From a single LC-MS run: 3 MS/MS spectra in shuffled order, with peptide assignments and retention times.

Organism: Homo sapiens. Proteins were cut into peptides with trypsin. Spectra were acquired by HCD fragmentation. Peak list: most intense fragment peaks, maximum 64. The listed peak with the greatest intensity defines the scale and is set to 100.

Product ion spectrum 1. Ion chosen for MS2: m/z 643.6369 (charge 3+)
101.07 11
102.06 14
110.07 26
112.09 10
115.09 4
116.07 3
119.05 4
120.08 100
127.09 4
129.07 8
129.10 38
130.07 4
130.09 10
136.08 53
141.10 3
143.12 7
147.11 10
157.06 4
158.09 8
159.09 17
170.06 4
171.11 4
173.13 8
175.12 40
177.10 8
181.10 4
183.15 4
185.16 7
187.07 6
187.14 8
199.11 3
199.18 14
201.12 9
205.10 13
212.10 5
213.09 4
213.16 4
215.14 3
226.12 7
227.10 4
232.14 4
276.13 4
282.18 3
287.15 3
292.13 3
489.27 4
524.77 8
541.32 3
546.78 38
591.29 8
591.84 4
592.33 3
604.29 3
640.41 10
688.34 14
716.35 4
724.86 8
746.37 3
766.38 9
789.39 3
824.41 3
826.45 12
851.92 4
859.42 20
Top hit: FGEM(ox)QLDFRTPPGFDR (confidence 99%)
Peak annotations:
- immonium Q, 101.07
- immonium E, 102.06
- immonium R-NH3, 112.09
- immonium F, 120.08
- y1-NH3, 158.09
- y1, 175.12
- a2, 177.10
- b2, 205.10
- y9++, 546.78
- y5, 591.29
- y10++, 604.29
- y6, 688.34
- y12-NH3++, 716.35
- y7, 789.39
tR = 132.3 min

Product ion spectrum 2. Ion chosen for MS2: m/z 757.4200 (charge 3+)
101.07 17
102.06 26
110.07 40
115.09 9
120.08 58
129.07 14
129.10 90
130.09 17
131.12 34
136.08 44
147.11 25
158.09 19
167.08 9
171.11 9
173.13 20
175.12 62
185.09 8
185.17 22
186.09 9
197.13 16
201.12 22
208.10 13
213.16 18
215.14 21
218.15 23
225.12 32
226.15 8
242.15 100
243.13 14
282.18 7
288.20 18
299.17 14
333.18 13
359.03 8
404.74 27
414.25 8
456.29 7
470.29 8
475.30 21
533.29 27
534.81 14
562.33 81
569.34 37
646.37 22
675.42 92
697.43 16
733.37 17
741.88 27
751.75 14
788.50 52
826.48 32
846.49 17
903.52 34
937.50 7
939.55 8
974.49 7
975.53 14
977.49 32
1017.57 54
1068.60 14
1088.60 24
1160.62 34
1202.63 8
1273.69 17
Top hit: IGRLEKELENANDLLSATKR (confidence 99%)
Peak annotations:
- immonium E, 102.06
- y1-NH3, 158.09
- b2, 171.11
- internal-LS-CO, 173.13
- y1, 175.12
- internal-NA, 186.09
- internal-LS, 201.12
- internal-LE-CO, 215.14
- internal-LE-H2O, 225.12
- internal-LE, 243.13
- b7-H2O++, 404.74
- b8++, 470.29
- y4, 475.30
- b9++, 534.81
- y5, 562.33
- b5, 569.34
- y6, 675.42
- b6, 697.43
- b13-NH3++, 733.37
- b13++, 741.88
- p-NH3+++, 751.75
- y7, 788.50
- b7, 826.48
- y8, 903.52
- b8, 939.55
- b18-H2O++, 975.53
- y9, 1017.57
- b9, 1068.60
- y10, 1088.60
- y11, 1202.63
tR = 111.0 min

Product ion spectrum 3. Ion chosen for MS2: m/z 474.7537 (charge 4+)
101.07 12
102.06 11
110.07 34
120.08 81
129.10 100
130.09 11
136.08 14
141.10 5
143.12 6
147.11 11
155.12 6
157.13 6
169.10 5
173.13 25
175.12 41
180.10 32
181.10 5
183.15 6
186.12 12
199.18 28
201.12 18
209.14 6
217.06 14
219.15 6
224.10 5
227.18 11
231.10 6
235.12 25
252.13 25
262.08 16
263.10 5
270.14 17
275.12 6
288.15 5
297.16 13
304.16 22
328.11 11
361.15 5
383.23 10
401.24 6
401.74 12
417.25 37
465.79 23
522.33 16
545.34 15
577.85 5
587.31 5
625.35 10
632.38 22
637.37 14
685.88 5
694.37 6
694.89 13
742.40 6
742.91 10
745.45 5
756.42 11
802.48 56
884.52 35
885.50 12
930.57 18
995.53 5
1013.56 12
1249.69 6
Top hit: M(ox)NVFDTELKGLSKIER (confidence 99%)
Peak annotations:
- immonium E, 102.06
- immonium F, 120.08
- y1, 175.12
- b2, 262.08
- b3-CH4SO, 297.16
- y2, 304.16
- b3, 361.15
- y7++, 401.74
- y3, 417.25
- y8++, 465.79
- y9++, 522.33
- y4, 545.34
- y10-H2O++, 577.85
- y5, 632.38
- y11++, 637.37
- y12-H2O++, 685.88
- y12++, 694.89
- y6, 745.45
- y7, 802.48
- y8, 930.57
tR = 119.0 min